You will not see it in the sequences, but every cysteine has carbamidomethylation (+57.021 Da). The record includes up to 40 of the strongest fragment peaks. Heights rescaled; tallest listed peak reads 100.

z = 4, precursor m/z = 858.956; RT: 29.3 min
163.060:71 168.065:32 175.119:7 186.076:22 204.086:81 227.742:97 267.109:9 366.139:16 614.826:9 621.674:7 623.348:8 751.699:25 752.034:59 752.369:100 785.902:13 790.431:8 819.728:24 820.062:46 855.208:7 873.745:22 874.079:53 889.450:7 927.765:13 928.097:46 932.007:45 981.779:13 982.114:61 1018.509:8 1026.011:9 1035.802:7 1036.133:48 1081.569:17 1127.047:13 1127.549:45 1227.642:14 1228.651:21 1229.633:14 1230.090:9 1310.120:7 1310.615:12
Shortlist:
1. KM[Oxidation]LAAQAQLATQGGGQPSVEAPAAPRPTATQLTR [60%]
Precursor neutral mass: 3431.795 Da
Peak identities: 175.119 y1, 932.007 y18++, 621.674 y18+++, 1081.569 y22++, 785.902 b16++, 1018.509 b21-H2O++

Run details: The peptides result from digestion with trypsin. The fragments were produced by HCD.